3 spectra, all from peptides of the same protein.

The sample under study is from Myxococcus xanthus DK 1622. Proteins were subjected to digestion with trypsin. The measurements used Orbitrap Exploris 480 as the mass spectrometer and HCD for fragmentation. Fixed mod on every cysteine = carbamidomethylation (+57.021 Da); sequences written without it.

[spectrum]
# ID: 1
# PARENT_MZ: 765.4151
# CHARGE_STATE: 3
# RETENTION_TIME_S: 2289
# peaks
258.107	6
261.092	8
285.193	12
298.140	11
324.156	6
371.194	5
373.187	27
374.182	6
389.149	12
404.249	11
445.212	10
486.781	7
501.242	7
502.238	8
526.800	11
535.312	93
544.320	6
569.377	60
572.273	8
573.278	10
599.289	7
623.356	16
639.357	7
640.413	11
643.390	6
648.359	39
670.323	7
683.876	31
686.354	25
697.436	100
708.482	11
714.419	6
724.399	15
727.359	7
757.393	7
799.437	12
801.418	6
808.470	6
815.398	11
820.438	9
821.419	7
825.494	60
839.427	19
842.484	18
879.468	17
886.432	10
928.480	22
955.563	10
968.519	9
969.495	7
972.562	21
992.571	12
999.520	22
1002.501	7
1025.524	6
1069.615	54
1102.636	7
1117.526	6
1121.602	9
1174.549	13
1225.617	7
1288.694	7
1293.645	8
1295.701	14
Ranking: {"ALMEQLLEAPEPFQGAPVVVR": "99%"}
Matched peaks:
258.11  internal EQ
261.09  internal ME
285.19  y5++
298.14  internal EAP
324.16  internal PEP
371.19  internal EQL
373.19  internal PFQ
389.15  internal MEQ
445.21  b4
486.78  y9++
501.24  internal PFQGA
526.80  y10-NH3++
535.31  y10++
569.38  y5
639.36  y12-H2O++
640.41  y6
648.36  y12++
683.88  y13++
686.35  b6
697.44  y7
799.44  b7
808.47  y8-NH3
825.49  y8
928.48  b8
972.56  y9
999.52  b9
1069.62  y10
1225.62  b11
1295.70  y12
Probable co-eluting peptide: AILAHPEFIEGDYDTSFLTR/3 at m/z 765.71, with y6 724.40, y7 839.43, b8 879.47, b10 1121.60, b12 1293.65

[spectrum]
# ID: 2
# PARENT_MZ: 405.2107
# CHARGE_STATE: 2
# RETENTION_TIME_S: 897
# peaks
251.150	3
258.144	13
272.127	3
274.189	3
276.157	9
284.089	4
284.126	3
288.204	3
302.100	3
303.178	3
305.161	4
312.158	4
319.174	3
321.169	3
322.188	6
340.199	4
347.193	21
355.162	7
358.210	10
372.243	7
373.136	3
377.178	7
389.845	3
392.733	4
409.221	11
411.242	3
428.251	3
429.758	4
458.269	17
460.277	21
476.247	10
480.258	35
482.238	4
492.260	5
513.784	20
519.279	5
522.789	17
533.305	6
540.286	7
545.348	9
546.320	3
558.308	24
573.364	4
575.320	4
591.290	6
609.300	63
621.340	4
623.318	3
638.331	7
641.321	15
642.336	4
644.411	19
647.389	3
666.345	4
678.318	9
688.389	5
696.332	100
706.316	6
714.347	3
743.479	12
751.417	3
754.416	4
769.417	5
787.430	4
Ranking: {"LSEASFR": "99%"}
Matched peaks:
305.16  y2-NH3
312.16  b3-H2O
322.19  y2
409.22  y3
480.26  y4
591.29  y5-H2O
609.30  y5
678.32  y6-H2O
696.33  y6

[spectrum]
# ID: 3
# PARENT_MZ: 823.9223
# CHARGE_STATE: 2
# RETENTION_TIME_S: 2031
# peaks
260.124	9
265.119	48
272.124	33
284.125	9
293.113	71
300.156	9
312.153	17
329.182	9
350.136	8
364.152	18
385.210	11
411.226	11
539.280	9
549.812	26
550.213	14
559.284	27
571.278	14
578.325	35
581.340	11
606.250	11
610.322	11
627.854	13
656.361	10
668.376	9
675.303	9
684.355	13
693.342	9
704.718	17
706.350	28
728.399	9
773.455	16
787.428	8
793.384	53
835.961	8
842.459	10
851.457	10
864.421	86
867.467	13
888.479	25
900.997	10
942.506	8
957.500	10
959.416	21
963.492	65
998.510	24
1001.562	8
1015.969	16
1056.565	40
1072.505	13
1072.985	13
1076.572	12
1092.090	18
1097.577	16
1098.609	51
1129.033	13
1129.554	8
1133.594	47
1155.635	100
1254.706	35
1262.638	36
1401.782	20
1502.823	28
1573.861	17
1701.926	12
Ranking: {"GDVIEGLVASFPASER": "99%"}
Matched peaks:
272.12  b3
300.16  internal IEG
385.21  b4
559.28  y5
571.28  b6
656.36  a7
684.36  b7
706.35  y6
793.38  y7
864.42  y8
963.49  y9
1076.57  y10
1133.59  y11
1262.64  y12

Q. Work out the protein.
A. histidine kinase (MXAN_0195, Q1DFU6).

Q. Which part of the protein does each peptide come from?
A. GDVIEGLVASFPASER (249-264), ALMEQLLEAPEPFQGAPVVVR (393-413), LSEASFR (460-466).

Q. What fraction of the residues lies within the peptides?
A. The sequence coverage is 44 of 967 residues, equal to 5%.